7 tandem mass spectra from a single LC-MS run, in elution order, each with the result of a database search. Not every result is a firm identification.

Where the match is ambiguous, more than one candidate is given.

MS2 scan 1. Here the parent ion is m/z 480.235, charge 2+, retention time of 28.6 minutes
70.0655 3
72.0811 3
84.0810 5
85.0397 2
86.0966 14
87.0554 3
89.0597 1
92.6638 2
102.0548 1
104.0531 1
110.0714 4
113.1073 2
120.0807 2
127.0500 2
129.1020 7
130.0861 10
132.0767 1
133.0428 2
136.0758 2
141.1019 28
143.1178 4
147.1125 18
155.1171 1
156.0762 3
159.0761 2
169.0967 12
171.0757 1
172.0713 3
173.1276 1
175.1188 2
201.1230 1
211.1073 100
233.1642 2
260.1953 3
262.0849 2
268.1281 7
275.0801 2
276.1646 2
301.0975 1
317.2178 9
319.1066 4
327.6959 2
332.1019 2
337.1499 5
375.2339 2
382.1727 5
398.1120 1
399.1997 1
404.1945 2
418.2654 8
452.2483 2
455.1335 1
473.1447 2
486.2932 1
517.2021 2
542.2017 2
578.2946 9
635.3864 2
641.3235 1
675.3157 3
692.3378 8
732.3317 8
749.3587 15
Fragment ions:
84.0810,imm. K-NH3
86.0966,imm. L/I
87.0554,imm. N
129.1020,y1-H2O
130.0861,y1-NH3
133.0428,imm. C(cam)
147.1125,y1
159.0761,int TG
172.0713,int GN
201.1230,y4-NH3^2+
211.1073,b2
260.1953,y2
262.0849,int C(cam)T
268.1281,b3
275.0801,int NC(cam)
301.0975,int C(cam)TG-H2O
317.2178,y3
319.1066,int C(cam)TG
332.1019,int GNC(cam)
382.1727,b4
418.2654,y4
542.2017,b5
578.2946,y5
675.3157,y6-NH3
692.3378,y6
732.3317,y7-NH3
749.3587,y7
Best hit: IN(-nh3)GNC(cam)TGIK
ID confidence: leaning

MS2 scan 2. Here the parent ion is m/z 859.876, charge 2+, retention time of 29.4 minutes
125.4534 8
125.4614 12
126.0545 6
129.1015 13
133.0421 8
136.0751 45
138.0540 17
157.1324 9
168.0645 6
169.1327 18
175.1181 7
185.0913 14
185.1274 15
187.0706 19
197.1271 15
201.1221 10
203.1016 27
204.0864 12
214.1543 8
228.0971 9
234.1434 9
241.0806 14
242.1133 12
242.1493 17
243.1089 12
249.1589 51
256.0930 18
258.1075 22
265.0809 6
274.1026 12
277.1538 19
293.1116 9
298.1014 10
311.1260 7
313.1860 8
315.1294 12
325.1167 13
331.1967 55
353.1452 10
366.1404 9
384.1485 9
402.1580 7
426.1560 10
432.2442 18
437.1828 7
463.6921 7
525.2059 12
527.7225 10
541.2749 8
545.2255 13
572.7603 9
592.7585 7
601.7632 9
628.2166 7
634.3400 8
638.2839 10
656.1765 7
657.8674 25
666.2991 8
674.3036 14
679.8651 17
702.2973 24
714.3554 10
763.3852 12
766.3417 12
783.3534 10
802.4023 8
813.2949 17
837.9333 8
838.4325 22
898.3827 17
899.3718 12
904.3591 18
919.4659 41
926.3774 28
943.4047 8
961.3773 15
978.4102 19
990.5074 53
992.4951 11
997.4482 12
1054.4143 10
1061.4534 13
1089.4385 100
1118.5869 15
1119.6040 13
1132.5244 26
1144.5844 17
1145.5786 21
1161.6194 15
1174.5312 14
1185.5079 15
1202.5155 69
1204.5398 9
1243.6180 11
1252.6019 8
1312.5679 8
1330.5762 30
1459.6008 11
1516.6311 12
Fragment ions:
133.0421,imm. C(cam)
136.0751,imm. Y
185.0913,y2-H2O
203.1016,y2
242.1133,y3-H2O
249.1589,a2
256.0930,int EGS-H2O
274.1026,int EGS
277.1538,b2
315.1294,int QEG
402.1580,int QEGS
426.1560,int C(cam)GAH
437.1828,b3
545.2255,b10^2+
592.7585,b11-H2O^2+
601.7632,b11^2+
674.3036,a6
702.2973,b6
904.3591,b8
961.3773,b9
1089.4385,b10
1174.5312,a11
1185.5079,b11-NH3
1202.5155,b11
1312.5679,b12-H2O
1330.5762,b12
1459.6008,b13
1516.6311,b14
Best hit: YLC(cam)GAHSDGQLQEGSP
ID confidence: confident

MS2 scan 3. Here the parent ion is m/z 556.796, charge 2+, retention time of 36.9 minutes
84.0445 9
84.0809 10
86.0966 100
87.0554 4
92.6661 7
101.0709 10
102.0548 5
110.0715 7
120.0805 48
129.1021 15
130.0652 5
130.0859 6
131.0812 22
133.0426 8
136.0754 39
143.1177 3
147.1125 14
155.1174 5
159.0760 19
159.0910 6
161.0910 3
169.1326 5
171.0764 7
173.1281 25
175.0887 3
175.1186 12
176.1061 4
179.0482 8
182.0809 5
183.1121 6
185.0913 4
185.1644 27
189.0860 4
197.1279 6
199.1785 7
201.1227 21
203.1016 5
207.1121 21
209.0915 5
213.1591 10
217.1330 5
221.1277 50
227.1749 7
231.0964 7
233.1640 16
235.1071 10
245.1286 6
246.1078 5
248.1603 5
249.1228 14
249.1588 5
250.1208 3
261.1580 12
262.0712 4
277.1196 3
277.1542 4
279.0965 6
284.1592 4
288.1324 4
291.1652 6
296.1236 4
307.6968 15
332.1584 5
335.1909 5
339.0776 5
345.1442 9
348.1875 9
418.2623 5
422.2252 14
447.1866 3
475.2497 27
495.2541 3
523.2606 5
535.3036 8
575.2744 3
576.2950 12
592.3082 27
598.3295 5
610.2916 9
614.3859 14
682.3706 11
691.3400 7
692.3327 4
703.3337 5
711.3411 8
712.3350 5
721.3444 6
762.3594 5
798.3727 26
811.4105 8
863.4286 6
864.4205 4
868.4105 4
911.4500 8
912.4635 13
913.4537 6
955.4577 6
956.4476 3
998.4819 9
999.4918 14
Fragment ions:
84.0445,imm. E-H2O
84.0809,imm. K-NH3
86.0966,imm. L/I
102.0548,imm. E
120.0805,imm. F
129.1021,y1-H2O
130.0859,y1-NH3
147.1125,y1
173.1281,a2
183.1121,b2-H2O
201.1227,b2
248.1603,y2
284.1592,b3-H2O
335.1909,y3
348.1875,int FIS
422.2252,y4
535.3036,y5
682.3706,y6
811.4105,y7
912.4635,y8
999.4918,y9
Best hit: LSTEFISSTK
ID confidence: confident

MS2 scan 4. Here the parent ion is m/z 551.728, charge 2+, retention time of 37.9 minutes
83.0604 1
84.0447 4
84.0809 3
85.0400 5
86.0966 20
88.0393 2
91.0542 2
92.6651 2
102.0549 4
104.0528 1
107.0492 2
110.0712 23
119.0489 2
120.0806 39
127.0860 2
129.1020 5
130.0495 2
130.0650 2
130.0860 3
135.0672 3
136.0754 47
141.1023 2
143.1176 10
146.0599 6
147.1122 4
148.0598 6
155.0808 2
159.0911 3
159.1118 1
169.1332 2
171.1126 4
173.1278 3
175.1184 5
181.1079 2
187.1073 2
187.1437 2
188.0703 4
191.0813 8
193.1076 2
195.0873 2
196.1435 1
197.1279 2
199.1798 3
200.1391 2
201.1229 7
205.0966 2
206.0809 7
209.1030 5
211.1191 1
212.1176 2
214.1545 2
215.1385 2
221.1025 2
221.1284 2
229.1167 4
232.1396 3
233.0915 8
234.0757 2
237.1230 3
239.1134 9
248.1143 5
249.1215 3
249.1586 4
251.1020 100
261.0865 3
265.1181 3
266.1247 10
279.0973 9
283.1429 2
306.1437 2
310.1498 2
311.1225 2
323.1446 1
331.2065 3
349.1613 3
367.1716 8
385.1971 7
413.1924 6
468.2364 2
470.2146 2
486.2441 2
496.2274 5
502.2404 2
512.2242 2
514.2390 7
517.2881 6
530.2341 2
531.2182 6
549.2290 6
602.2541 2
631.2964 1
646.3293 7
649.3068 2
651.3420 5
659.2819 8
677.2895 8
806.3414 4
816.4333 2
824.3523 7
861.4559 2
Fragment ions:
84.0447,imm. E-H2O
88.0393,a1
102.0549,imm. E
110.0712,imm. H
120.0806,imm. F
130.0495,y1-H2O
136.0754,imm. Y
148.0598,y1
181.1079,int AH-CO
205.0966,int FG
209.1030,int AH
211.1191,int HT-CO
221.1025,int HT-H2O
237.1230,int TY-CO
239.1134,int HT
251.1020,a2
261.0865,b2-H2O
265.1181,int TY
266.1247,int GAH
279.0973,b2
310.1498,int AHT
311.1225,y2
367.1716,int GAHT
413.1924,int FGAH
531.2182,y4-H2O
549.2290,y4
602.2541,y5-H2O
659.2819,y6-H2O
677.2895,y6
806.3414,y7-H2O
824.3523,y7
Best hit: DYFGAHTYE
ID confidence: tentative

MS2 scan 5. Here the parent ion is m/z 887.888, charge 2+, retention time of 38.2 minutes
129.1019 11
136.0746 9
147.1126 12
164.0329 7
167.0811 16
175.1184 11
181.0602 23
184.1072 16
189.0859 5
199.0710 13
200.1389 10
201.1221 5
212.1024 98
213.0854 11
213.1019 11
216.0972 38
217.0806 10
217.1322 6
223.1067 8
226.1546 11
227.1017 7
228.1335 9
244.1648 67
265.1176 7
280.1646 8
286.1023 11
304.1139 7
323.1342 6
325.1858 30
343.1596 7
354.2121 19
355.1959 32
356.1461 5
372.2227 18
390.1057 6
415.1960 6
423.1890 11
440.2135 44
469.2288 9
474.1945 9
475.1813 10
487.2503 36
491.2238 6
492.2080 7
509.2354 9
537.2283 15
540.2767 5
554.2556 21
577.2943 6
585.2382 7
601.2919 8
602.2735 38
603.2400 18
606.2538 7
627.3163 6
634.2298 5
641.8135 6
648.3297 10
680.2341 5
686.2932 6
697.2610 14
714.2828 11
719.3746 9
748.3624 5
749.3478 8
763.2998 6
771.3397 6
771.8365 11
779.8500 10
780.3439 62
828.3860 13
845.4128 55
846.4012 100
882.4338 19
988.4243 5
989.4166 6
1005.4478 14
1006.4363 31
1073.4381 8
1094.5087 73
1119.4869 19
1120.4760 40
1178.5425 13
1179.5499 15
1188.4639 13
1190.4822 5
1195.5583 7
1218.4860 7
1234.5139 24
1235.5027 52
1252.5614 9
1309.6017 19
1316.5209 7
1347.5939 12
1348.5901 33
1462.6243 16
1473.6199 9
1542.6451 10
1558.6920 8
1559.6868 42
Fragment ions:
129.1019,y1-H2O
147.1126,y1
184.1072,int PN-CO
199.0710,b2-NH3
200.1389,int NL-CO
212.1024,int PN
216.0972,b2
226.1546,y2-H2O
228.1335,int NL
244.1648,y2
325.1858,int PNL
343.1596,int NLD
354.2121,y3-H2O
355.1959,y3-NH3
372.2227,y3
390.1057,int DNC(cam)
415.1960,y7-NH3^2+
440.2135,int PNLD
475.1813,int PFN(deam)D
487.2503,y4
540.2767,b5
554.2556,int PNLDN
602.2735,y5
603.2400,int PFN(deam)DQ
714.2828,int PNLDNC(cam)
749.3478,y6
771.3397,y13-H2O^2+
771.8365,y13-NH3^2+
780.3439,y13^2+
828.3860,y7-H2O
846.4012,y7
988.4243,y8-H2O
989.4166,y8-NH3
1006.4363,y8
1120.4760,y9
1218.4860,y10-NH3
1235.5027,y10
1348.5901,y11
1462.6243,y12
1542.6451,y13-NH3
1559.6868,y13
Best hit: SQPNLDNC(cam)PFN(deam)DQPK
ID confidence: tentative
Other candidates: SQPNLDN(deam)C(cam)PFNDQPK (tentative)

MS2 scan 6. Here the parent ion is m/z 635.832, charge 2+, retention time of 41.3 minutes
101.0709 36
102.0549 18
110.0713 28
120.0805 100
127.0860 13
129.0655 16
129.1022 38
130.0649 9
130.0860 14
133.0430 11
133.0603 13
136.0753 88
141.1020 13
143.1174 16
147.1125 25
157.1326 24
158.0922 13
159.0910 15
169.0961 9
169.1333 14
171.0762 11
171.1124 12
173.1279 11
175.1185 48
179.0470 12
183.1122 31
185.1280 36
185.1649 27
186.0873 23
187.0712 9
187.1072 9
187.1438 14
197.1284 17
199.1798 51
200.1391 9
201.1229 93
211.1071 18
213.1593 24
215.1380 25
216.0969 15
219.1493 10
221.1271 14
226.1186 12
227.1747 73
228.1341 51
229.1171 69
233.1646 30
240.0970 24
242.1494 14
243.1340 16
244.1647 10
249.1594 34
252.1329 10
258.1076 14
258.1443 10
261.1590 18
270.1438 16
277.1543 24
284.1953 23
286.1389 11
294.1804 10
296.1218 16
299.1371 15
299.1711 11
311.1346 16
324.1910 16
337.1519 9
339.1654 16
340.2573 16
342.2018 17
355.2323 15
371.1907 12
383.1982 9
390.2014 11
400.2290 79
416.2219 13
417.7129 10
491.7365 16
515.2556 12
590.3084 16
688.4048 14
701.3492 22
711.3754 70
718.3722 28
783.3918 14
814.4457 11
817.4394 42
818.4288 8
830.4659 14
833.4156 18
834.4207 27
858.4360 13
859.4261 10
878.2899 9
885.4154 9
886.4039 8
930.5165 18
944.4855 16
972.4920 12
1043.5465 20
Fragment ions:
101.0709,imm. Q
120.0805,imm. F
158.0922,y1-NH3
175.1185,y1
200.1391,a2
211.1071,b2-NH3
228.1341,b2
299.1711,b3
383.1982,y3-NH3
400.2290,y3
515.2556,y4
711.3754,y6
858.4360,y7
972.4920,y8
Best hit: INANFPVDPQR
ID confidence: confident

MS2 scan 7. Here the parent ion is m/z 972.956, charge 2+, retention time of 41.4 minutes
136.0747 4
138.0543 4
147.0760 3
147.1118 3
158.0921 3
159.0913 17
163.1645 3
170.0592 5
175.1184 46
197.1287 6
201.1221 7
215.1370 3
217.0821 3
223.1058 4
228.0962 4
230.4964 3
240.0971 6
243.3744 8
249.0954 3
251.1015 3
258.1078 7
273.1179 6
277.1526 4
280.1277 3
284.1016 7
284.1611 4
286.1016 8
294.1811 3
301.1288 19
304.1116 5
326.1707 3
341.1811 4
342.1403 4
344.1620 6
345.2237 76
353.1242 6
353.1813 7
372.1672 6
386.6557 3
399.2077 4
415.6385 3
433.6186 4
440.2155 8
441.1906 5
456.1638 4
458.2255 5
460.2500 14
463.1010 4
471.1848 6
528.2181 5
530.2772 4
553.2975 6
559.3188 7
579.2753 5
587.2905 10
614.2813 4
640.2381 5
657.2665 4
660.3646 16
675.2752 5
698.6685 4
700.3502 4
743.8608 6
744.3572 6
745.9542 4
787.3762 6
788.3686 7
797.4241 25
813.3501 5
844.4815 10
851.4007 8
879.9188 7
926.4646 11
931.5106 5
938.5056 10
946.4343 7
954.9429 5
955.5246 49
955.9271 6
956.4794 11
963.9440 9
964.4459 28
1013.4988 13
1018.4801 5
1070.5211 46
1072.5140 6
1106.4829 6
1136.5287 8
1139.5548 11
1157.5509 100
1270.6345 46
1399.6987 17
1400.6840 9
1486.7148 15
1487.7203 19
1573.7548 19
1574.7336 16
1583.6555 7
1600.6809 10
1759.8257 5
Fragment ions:
158.0921,y1-NH3
159.0913,imm. W
175.1184,y1
201.1221,int IS
217.0821,int SE
273.1179,int GGAS
286.1016,int SSE-H2O
301.1288,b3
304.1116,int SSE
345.2237,y3
372.1672,b4
441.1906,b5-H2O
460.2500,y4
528.2181,b6-H2O
559.3188,y5
579.2753,y11^2+
657.2665,b7-H2O
660.3646,y6
675.2752,b7
700.3502,y13^2+
743.8608,y14^2+
744.3572,y14^2+ 13C
787.3762,y15^2+
797.4241,y7
851.4007,y17^2+
879.9188,y18^2+
926.4646,y8
963.9440,p-H2O^2+
964.4459,p-NH3^2+
1013.4988,y9
1070.5211,y10
1139.5548,y11-H2O
1157.5509,y11
1270.6345,y12
1399.6987,y13
1486.7148,y14
1487.7203,y14 13C
1573.7548,y15
1600.6809,b16
Best hit: WGGASSEISGSEHTVDGIR
ID confidence: confident

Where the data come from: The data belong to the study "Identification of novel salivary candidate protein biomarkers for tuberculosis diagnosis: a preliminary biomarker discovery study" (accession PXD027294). Source organism: Homo sapiens. Saliva from people presenting with symptoms suggestive of tuberculosis was profiled by label-free shotgun proteomics to find candidate diagnostic protein biomarkers. Eleven confirmed TB cases were age-matched with eleven patients with other respiratory diseases, and pooled TB and non-TB samples were also run. Salivary proteins methanol/chloroform precipitated, FASP trypsin digestion, C18 desalting; nanoLC C18 (60 min 6-40% acetonitrile gradient) on Q Exactive Orbitrap, top-10 data-dependent acquisition, positive mode. Recorded for this sample: material: saliva. Proteins were proteolysed with trypsin. Setup: Q Exactive, HCD.